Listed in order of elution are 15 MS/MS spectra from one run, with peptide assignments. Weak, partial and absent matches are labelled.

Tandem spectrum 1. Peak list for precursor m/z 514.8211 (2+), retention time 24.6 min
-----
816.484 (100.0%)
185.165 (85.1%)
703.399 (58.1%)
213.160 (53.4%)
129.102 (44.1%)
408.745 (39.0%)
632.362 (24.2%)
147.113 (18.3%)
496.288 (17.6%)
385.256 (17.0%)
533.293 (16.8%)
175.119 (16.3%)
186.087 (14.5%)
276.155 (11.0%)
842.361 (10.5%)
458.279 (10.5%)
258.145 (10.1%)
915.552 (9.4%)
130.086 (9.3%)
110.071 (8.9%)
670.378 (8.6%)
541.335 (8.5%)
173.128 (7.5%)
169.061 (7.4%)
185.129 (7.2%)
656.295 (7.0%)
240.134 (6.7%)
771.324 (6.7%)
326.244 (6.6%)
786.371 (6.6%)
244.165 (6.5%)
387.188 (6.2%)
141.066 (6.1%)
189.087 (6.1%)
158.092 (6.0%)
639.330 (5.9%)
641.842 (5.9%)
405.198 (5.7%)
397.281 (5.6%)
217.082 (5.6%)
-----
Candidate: LVIAVKEEK, 0.99
Intensity explained: 74%; Residues whose order the peaks leave open: none
Fragment assignments: y1-H2O (129.102), y1-NH3 (130.086), y1 (147.113), internal IA (185.129), a2 (185.165), b2 (213.160), y2-H2O (258.145), y2 (276.155), b3 (326.244), y3-H2O (387.188), b4 (397.281), y3 (405.198), y7²⁺ (408.745), y8²⁺ (458.279), y4 (533.293), y5 (632.362), y6 (703.399), y7 (816.484), y8 (915.552)

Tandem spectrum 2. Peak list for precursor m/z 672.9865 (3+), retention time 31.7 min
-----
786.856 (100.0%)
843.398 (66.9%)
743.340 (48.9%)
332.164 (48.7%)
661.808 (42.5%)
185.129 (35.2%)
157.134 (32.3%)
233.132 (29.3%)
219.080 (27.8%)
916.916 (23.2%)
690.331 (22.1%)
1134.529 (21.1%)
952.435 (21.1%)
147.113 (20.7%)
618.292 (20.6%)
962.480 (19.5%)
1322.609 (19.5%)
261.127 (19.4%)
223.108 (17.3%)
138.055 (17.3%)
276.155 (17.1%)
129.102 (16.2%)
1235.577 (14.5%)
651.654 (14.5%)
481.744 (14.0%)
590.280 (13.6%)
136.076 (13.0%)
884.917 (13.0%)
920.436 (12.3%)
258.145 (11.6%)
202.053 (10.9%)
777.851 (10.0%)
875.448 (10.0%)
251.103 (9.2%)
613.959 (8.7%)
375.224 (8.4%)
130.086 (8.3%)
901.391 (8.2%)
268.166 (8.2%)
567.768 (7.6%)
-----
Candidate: IAM(+15.99)LSYSTGDSGKGEEVEK, 0.99
Intensity explained: 93%; Residues whose order the peaks leave open: G9-D10, G12-K13, G14-E16
Fragment assignments: y1-H2O (129.102), y1-NH3 (130.086), imm(Y) (136.076), y1 (147.113), a2 (157.134), b2 (185.129), internal AM(+15.99) (219.080), internal SY-CO (223.108), internal M(+15.99)L-CO (233.132), internal SY (251.103), y2-H2O (258.145), internal M(+15.99)L (261.127), b3-CH4SO (268.166), y2 (276.155), b3 (332.164), y3 (375.224), y9²⁺ (481.744), y11²⁺ (567.768), y12²⁺ (618.292), precursor-CH4SO³⁺ (651.654), y13²⁺ (661.808), y6 (690.331), y14²⁺ (743.340), y15-H2O²⁺ (777.851), y15²⁺ (786.856), y16²⁺ (843.398), y8 (875.448), y17-CH4SO²⁺ (884.917), y17²⁺ (916.916), y18-CH4SO²⁺ (920.436), y18²⁺ (952.435), y9 (962.480), y11 (1134.529), y12 (1235.577), y13 (1322.609)

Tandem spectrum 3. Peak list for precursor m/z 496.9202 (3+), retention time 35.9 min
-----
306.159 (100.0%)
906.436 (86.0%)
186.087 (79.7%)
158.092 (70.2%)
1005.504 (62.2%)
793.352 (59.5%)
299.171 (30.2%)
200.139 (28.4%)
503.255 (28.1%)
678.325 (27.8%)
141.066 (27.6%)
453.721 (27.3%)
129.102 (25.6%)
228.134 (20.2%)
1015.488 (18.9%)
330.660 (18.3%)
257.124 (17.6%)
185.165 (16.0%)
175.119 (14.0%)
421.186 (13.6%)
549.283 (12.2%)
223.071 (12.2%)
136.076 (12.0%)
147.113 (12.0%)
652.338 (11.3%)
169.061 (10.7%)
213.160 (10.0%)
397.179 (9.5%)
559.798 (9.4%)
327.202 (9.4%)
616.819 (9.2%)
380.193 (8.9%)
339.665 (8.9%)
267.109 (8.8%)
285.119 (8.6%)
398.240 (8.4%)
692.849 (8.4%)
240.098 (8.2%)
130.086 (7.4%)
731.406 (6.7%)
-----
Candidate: NAANIVIDEKDMR, 0.99
Intensity explained: 84%; Residues whose order the peaks leave open: N1-A2
Fragment assignments: a2 (158.092), b2-NH3 (169.061), y1 (175.119), internal IV-CO (185.165), b2 (186.087), internal NI-CO (200.139), internal IV (213.160), internal NI (228.134), b3-NH3 (240.098), b3 (257.124), internal ANI (299.171), y2 (306.159), internal NIV (327.202), y5-H2O²⁺ (330.660), y5²⁺ (339.665), y6²⁺ (397.179), internal ANIV (398.240), y3 (421.186), y7²⁺ (453.721), y8²⁺ (503.255), y4 (549.283), y9²⁺ (559.798), y10²⁺ (616.819), y11²⁺ (652.338), y5 (678.325), y6 (793.352), y7 (906.436), y8 (1005.504)

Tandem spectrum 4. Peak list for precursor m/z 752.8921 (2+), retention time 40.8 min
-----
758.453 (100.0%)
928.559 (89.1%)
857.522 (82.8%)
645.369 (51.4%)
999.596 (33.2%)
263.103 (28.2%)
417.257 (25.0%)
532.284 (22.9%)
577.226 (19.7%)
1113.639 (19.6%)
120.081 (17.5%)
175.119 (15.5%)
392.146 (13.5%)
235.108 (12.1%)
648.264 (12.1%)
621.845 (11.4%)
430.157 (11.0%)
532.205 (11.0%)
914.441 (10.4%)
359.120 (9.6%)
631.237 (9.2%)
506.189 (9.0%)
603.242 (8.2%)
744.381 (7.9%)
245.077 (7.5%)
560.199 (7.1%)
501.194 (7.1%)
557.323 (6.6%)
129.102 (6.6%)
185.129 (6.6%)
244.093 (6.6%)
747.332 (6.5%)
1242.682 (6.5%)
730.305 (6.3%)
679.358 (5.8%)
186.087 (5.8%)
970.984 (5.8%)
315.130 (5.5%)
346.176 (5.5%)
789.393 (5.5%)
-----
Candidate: FDENAAVILDNKR, 0.99
Intensity explained: 91%; Residues whose order the peaks leave open: N11-K12
Fragment assignments: imm(F) (120.081), y1 (175.119), internal NA (186.087), a2 (235.108), internal EN (244.093), internal DE (245.077), b2 (263.103), internal ENA (315.130), internal DEN (359.120), b3 (392.146), y3 (417.257), internal DENA (430.157), b4 (506.189), y4 (532.284), y10²⁺ (557.323), b5-NH3 (560.199), b5 (577.226), y11²⁺ (621.845), b6-NH3 (631.237), y5 (645.369), b6 (648.264), y12²⁺ (679.358), b7-NH3 (730.305), precursor-NH3²⁺ (744.381), b7 (747.332), y6 (758.453), y7 (857.522), y8 (928.559), y9 (999.596), y10 (1113.639), y11 (1242.682)

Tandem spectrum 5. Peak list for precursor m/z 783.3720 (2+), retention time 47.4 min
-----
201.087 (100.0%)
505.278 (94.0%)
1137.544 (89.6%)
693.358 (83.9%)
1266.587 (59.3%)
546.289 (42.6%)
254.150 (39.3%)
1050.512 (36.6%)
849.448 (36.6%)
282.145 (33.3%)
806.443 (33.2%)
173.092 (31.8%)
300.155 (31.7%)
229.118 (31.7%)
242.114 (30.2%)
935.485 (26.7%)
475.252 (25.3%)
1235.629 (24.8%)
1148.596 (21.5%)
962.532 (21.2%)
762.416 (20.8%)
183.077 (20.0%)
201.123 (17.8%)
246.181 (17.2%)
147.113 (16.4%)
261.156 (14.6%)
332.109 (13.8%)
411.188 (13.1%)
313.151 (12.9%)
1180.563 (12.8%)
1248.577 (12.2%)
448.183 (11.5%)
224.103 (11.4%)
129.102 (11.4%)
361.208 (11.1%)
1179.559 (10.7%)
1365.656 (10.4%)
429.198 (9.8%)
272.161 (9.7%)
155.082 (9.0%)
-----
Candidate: EAVESDEIFANDVK, 0.99
Intensity explained: 69%; Residues whose order the peaks leave open: E1-A2
Fragment assignments: y1-H2O (129.102), y1 (147.113), a2 (173.092), b2-H2O (183.077), b2 (201.087), internal VE-CO (201.123), internal VE (229.118), y2 (246.181), a3 (272.161), b3-H2O (282.145), b3 (300.155), internal ESD (332.109), y3 (361.208), b4-H2O (411.188), b4 (429.198), internal FAND (448.183), y4 (475.252), y5 (546.289), y6 (693.358), y7 (806.443), y8 (935.485), y9 (1050.512), y10 (1137.544), y11-H2O (1248.577), y11 (1266.587), y12 (1365.656)
Probable second peptide in the scan: ASTASGELSGSLPFNK, 2+, precursor 783.40. Ions: y2 (261.156), y4 (505.278), y7 (762.416), y8 (849.448), y9 (962.532), y11 (1148.596), y12 (1235.629)

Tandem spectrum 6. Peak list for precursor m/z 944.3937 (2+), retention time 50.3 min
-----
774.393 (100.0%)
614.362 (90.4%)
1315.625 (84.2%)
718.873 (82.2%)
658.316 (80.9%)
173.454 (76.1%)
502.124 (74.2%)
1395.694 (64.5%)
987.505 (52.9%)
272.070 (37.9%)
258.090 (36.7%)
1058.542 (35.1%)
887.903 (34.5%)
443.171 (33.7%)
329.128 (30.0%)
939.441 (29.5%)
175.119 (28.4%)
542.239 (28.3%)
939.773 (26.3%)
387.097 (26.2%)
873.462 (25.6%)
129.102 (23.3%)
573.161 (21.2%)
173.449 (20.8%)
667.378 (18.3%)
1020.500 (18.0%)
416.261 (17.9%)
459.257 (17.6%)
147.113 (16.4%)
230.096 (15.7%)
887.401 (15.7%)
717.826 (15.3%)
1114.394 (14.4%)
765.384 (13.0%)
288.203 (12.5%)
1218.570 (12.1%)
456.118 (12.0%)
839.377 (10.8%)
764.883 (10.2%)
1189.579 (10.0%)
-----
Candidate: (-17.03)-QC(+57.02)DDAPC(+57.02)ANVC(+57.02)PTGALR, 0.99
Intensity explained: 63%; Residues whose order the peaks leave open: Q1-C2, P12-T13, G14-A15
Fragment assignments: y1 (175.119), internal PC(+57.02)-CO (230.096), internal PC(+57.02) (258.090), b2 (272.070), y2 (288.203), internal APC(+57.02) (329.128), b3 (387.097), y4 (416.261), internal PC(+57.02)AN (443.171), b4 (502.124), internal PC(+57.02)ANV (542.239), b5 (573.161), y6 (614.362), y12²⁺ (658.316), y7 (774.393), y8 (873.462), y9 (987.505), y10 (1058.542), b10 (1114.394), y11 (1218.570), y12 (1315.625)

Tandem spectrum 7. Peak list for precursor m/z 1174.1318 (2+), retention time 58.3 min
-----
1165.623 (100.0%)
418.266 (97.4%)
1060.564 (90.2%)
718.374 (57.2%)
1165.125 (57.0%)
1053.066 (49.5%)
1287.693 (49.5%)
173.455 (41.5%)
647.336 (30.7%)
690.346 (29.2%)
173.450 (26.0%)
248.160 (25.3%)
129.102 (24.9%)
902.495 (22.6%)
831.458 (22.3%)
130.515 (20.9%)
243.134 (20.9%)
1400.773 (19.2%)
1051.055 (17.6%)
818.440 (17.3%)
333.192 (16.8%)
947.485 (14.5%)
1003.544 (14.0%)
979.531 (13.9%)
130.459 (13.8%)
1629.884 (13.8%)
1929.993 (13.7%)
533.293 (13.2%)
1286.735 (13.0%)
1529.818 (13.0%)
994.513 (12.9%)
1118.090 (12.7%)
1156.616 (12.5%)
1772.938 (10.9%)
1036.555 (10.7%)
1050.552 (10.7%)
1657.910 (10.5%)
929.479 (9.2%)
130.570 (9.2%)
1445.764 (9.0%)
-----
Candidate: IEFGKDKENLIGTAIANDGITK, 0.99
Intensity explained: 85%; Residues whose order the peaks leave open: I1-E2, G4-K5, G19-I20, T21-K22
Fragment assignments: y1-H2O (129.102), b2 (243.134), y2 (248.160), internal FGK (333.192), y4 (418.266), y5 (533.293), y6 (647.336), b6 (690.346), y7 (718.374), b7 (818.440), y8 (831.458), y9 (902.495), b8-H2O (929.479), b8 (947.485), y19²⁺ (979.531), y10 (1003.544), b20²⁺ (1050.552), b20²⁺+i (1051.055), y20²⁺ (1053.066), y11 (1060.564), precursor-H2O²⁺ (1165.125), precursor-NH3²⁺ (1165.623), y13 (1286.735), b11 (1287.693), y14 (1400.773), b13 (1445.764), y15 (1529.818), b15 (1629.884), y16 (1657.910), y17 (1772.938), b18 (1929.993)

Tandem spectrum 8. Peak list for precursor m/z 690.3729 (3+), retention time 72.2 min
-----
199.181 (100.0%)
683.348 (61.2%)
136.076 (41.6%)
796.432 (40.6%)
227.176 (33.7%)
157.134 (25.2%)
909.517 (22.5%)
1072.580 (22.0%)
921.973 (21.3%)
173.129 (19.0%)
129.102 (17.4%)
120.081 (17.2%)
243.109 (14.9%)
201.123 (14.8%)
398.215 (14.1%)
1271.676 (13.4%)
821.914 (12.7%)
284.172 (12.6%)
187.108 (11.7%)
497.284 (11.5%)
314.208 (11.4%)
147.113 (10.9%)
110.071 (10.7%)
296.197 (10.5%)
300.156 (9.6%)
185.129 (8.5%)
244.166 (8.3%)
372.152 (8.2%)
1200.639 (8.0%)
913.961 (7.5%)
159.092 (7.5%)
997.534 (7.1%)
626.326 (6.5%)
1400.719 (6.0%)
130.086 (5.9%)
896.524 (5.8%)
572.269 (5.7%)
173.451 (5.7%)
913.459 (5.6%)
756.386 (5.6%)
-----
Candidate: IISLNQEAQYLLGEVNHK, 0.85; alternatively ILSLNQEAQYLLGEVNHK, 0.15
Intensity explained: 86%; Residues whose order the peaks leave open: N5-Q6
Fragment assignments for the first candidate: imm(H) (110.071), y1-H2O (129.102), y1-NH3 (130.086), imm(Y) (136.076), y1 (147.113), internal IS-CO (173.129), a2 (199.181), internal IS (201.123), b2 (227.176), internal NQ (243.109), y2 (284.172), b3-H2O (296.197), internal LGE (300.156), b3 (314.208), internal NQE (372.152), y3 (398.215), y4 (497.284), y5 (626.326), y6 (683.348), y13-NH3²⁺ (756.386), y7 (796.432), y14²⁺ (821.914), y8 (909.517), y16-NH3²⁺ (913.459), y16-NH3²⁺+i (913.961), y16²⁺ (921.973), b9 (997.534), y9 (1072.580), y10 (1200.639), y11 (1271.676), y12 (1400.719)

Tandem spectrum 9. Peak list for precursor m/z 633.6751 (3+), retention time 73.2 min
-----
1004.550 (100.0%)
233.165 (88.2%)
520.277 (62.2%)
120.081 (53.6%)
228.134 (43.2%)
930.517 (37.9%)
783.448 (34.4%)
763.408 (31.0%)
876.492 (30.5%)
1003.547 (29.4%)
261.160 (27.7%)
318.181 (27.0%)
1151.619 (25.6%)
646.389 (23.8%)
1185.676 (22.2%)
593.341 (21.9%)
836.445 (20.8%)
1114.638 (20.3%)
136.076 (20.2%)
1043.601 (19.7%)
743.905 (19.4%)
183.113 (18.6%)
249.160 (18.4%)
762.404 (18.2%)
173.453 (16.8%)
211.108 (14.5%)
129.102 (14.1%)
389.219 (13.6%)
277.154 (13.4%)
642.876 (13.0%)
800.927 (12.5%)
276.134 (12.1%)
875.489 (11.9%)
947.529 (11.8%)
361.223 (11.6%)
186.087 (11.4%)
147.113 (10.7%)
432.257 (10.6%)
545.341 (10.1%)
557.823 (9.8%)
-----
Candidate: LNANSDVAALFHTLGVTR, 0.99
Intensity explained: 38%; Residues whose order the peaks leave open: L1-N2, S5-D6, G15-R18
Fragment assignments: imm(F) (120.081), b2-NH3 (211.108), b2 (228.134), y4 (432.257), y5 (545.341), y10²⁺ (557.823), y11²⁺ (593.341), y12²⁺ (642.876), y6 (646.389), y14²⁺ (743.905), y7 (783.448), y15²⁺ (800.927), y16²⁺ (836.445), y8 (930.517), y9 (1043.601), y10 (1114.638), y11 (1185.676)
Probable second peptide in the scan: IFGAIELPFEK, 2+, precursor 632.35. Ions: y1 (147.113), b2 (261.160), b3 (318.181), b4 (389.219), y4 (520.277), y6 (762.404), y7 (875.489), y9 (1003.547)

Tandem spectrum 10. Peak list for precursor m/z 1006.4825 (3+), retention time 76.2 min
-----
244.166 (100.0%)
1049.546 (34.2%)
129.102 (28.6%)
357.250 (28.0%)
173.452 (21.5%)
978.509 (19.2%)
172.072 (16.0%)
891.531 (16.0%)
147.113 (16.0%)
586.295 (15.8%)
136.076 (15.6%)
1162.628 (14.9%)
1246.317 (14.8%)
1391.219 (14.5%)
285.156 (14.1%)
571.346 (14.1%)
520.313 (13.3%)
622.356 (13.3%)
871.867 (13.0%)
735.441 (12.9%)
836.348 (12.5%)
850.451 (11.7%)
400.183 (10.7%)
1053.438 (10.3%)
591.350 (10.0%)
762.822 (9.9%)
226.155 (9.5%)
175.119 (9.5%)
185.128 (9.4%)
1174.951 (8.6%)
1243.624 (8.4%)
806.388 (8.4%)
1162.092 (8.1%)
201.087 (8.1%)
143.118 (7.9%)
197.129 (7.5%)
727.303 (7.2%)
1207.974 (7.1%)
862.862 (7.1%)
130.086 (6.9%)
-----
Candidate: YDSESKDDITETSAEALLAQC(+57.02)VAYIPK, 0.90
Intensity explained: 63%; Residues whose order the peaks leave open: Y1-I9, T10-E15, C21-V22
Fragment assignments: y1-H2O (129.102), y1-NH3 (130.086), imm(Y) (136.076), y1 (147.113), internal AL (185.128), internal AE (201.087), y2-H2O (226.155), y2 (244.166), y3 (357.250), y4 (520.313), y5 (591.350), b13-H2O²⁺ (727.303), b14-H2O²⁺ (762.822), b15²⁺ (836.348), y7 (850.451), b16-H2O²⁺ (862.862), b16²⁺ (871.867), y8 (978.509), y9 (1049.546), b9 (1053.438), y10 (1162.628)

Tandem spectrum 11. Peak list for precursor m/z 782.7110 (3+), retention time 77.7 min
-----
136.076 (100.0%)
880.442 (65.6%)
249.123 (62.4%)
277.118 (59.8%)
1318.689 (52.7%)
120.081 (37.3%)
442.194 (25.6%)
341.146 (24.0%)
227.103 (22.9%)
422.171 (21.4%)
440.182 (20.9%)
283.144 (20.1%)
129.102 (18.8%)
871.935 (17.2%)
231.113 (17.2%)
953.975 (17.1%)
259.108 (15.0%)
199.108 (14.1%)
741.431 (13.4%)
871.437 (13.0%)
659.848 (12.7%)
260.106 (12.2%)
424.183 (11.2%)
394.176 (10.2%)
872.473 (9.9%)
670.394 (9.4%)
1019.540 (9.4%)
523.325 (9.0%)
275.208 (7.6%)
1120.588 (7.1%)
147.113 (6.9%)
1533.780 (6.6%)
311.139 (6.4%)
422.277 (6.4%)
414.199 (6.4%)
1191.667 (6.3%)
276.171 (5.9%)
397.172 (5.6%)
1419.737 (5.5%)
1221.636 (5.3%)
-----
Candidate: EFYFPENTPTTFMAFTFKK, 0.99
Intensity explained: 92%; Residues whose order the peaks leave open: E1-F2, P5-E6
Fragment assignments: imm(F) (120.081), y1-H2O (129.102), imm(Y) (136.076), y1 (147.113), internal TP (199.108), internal PE (227.103), a2 (249.123), b2-H2O (259.108), y2 (275.208), internal FK (276.171), b2 (277.118), internal FY-CO (283.144), internal FY (311.139), internal PEN (341.146), internal NTPT (414.199), b3-H2O (422.171), y3 (422.277), b3 (440.182), internal PENT (442.194), y4 (523.325), y11²⁺ (659.848), y5 (670.394), y6 (741.431), y15-H2O²⁺ (871.437), y15-NH3²⁺ (871.935), y7 (872.473), y15²⁺ (880.442), y16²⁺ (953.975), y8 (1019.540), y9 (1120.588), y10 (1221.636), y11 (1318.689), y12 (1419.737), y13 (1533.780)

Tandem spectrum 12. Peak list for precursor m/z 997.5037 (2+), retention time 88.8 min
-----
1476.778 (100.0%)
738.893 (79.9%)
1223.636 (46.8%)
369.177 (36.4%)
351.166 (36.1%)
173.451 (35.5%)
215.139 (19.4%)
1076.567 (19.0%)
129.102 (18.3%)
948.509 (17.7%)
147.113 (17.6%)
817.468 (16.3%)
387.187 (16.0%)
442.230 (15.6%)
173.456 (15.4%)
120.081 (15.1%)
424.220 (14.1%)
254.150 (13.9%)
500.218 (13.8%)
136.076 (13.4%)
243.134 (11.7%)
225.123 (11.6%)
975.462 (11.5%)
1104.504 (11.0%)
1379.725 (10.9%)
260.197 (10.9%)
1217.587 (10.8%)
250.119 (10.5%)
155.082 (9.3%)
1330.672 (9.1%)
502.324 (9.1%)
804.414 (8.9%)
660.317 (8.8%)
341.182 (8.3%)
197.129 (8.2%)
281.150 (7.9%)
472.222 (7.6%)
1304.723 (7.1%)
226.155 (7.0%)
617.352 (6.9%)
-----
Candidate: EIGSMPGVFQMSIDEIIK, 0.99
Intensity explained: 69%; Residues whose order the peaks leave open: E1-I2, G3-S4, G7-V8, S12-I13, E15-I16
Fragment assignments: imm(F) (120.081), y1-H2O (129.102), y1 (147.113), internal PG (155.082), a2 (215.139), b2-H2O (225.123), b2 (243.134), internal PGV (254.150), y2 (260.197), b4-H2O (369.177), b4 (387.187), b5-H2O (500.218), y4 (502.324), y5 (617.352), internal PGVFQM (660.317), y13²⁺ (738.893), y14²⁺ (804.414), y7 (817.468), y8 (948.509), y9 (1076.567), y10 (1223.636), y12 (1379.725), y13 (1476.778)

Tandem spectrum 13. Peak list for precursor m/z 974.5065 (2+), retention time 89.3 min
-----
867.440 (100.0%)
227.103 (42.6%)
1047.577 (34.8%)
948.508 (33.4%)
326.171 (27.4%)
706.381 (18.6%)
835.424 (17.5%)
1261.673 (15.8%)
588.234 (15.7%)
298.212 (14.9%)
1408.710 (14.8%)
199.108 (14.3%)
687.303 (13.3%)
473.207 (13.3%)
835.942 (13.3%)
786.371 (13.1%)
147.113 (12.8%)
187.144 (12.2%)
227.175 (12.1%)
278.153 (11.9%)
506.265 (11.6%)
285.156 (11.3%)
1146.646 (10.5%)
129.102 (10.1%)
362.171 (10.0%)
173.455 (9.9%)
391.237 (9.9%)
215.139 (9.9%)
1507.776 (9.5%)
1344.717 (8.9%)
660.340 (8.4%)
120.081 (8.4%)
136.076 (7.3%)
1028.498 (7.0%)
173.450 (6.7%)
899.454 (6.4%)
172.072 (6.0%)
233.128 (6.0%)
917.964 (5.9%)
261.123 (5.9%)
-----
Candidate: LTPEVM(+15.99)DVVLESIDLMK, 0.99
Intensity explained: 77%; Residues whose order the peaks leave open: P3-E4, S12-I13
Fragment assignments: y1-H2O (129.102), y1 (147.113), a2 (187.144), internal TP (199.108), b2 (215.139), internal PE (227.103), y2-NH3 (261.123), y2 (278.153), internal PEV (326.171), y3 (391.237), internal PEVM(+15.99) (473.207), y4 (506.265), internal PEVM(+15.99)D (588.234), internal PEVM(+15.99)DV (687.303), y6 (706.381), y7 (835.424), y15²⁺ (867.440), y16²⁺ (917.964), y8 (948.508), y9 (1047.577), y10 (1146.646), y11 (1261.673), y12-CH4SO (1344.717), y12 (1408.710), y13 (1507.776)

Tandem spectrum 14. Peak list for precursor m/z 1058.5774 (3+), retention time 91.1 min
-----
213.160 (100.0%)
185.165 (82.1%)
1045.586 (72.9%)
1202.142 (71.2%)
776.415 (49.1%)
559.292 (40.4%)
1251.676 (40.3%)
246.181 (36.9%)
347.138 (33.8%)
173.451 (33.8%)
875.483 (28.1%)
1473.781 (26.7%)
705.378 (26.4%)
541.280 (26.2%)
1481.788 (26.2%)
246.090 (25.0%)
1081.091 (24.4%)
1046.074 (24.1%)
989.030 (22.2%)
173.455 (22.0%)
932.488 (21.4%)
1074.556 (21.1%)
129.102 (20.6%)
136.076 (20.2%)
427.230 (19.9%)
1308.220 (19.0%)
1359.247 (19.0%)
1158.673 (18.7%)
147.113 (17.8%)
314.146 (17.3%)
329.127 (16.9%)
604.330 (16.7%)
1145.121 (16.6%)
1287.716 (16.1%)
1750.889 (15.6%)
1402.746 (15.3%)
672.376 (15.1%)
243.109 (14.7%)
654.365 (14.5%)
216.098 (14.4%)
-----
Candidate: IVMNTLVNQALLLNYADEIGLVATKDDVK, 0.99
Intensity explained: 87%; Residues whose order the peaks leave open: I1-V2, M3-T5, A10-L11, N14-Y15, G20-L21, K25-D27
Fragment assignments: y1-H2O (129.102), imm(Y) (136.076), y1 (147.113), a2 (185.165), b2 (213.160), internal NT (216.098), internal NQ (243.109), internal MN (246.090), y2 (246.181), internal NQA (314.146), internal MNT-H2O (329.127), internal MNT (347.138), internal NQAL (427.230), b5-H2O (541.280), b5 (559.292), y5 (604.330), b6-H2O (654.365), b6 (672.376), y6 (705.378), y7 (776.415), y8 (875.483), y17²⁺ (932.488), y18²⁺ (989.030), y10 (1045.586), y20²⁺ (1081.091), y21²⁺ (1145.121), y11 (1158.673), y22²⁺ (1202.142), y23²⁺ (1251.676), y12 (1287.716), y24²⁺ (1308.220), y13 (1402.746), y14 (1473.781), y16 (1750.889)

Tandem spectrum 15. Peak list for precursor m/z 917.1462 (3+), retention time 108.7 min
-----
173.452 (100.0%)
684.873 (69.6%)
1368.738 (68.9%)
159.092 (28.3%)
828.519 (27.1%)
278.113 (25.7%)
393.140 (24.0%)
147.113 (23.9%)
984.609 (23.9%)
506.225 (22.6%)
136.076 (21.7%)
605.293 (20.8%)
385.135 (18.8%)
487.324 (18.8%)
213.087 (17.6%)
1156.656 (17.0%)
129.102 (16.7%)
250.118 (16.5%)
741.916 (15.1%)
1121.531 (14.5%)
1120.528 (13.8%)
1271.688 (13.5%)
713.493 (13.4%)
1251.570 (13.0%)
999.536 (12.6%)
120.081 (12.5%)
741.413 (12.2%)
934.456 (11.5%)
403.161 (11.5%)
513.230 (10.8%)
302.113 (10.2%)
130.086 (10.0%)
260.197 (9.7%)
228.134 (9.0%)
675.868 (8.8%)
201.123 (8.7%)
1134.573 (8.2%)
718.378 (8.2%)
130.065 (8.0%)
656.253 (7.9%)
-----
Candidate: WASHGTPNIGLIWGFLPEVGIDIEK, 0.60
Fragment assignments: imm(F) (120.081), y1-H2O (129.102), y1-NH3 (130.086), y1 (147.113), imm(W) (159.092), y9 (999.536), b11 (1134.573)

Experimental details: The study covers Sulfurospirillum multivorans and Sulfurospirillum cavolei NBRC 109482. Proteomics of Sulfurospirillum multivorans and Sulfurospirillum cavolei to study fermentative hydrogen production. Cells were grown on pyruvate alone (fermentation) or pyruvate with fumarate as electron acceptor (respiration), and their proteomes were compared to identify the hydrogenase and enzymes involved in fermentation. Sample details: material: cells; extract: crude extract, short SDS gel cleanup. Proteins were digested with trypsin. MS instrument: Orbitrap Fusion | fragmentation: HCD.